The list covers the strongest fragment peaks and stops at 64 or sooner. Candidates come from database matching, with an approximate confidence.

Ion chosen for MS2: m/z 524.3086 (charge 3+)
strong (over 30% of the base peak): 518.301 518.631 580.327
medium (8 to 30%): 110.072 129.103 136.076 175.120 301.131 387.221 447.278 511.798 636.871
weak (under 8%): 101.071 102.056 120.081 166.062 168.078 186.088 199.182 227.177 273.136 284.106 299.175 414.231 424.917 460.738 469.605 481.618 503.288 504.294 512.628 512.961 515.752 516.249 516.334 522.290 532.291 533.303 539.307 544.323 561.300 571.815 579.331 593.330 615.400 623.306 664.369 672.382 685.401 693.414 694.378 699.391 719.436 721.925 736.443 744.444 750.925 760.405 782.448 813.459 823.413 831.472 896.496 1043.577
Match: QGLLHEVLAAAHRR
Assignment confidence: fairly confident, 90%
Other candidates: none close
Elemental formula: C68H115N25O18
Theoretical neutral mass: 1569.8852 Da
Error: +11.9 ppm
Matched intensity: 64%
Backbone bonds with an ion: 7 of 13
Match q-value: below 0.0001
Precursor neutral mass: 1569.904 Da
Stretches of unproven order: V7-R13
Interpreted peaks:
* 101.071 = a1
* 102.056 = imm. E
* 110.072 = imm. H
* 168.078 = b2-H2O
* 175.120 = y1
* 186.088 = b2
* 199.182 = internal LL-CO
* 227.177 = internal LL
* 299.175 = b3
* 424.917 = y11 3+
* 447.278 = y8 2+
* 481.618 = y13 3+
* 503.288 = y9-NH3 2+
* 511.798 = y9 2+
* 518.301 = precursor-H2O 3+
* 518.631 = precursor-NH3 3+
* 522.290 = y4-NH3
* 532.291 = b5-NH3
* 571.815 = y10-NH3 2+
* 580.327 = y10 2+
* 593.330 = y5-NH3
* 636.871 = y11 2+
* 664.369 = y6-NH3
* 693.414 = y12 2+
* 721.925 = y13 2+
* 760.405 = b7-NH3

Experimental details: Source species: Desulfofundulus sp. TPOSR. Conditions of this sample: strain: TPOSR (DSM 110707); genome: GCF_011393055.1; material: cells; treatment: lactate (20 mM) as electron donor; time: mid-exponential phase. Protease: trypsin. Acquired on Orbitrap Exploris 480 with HCD.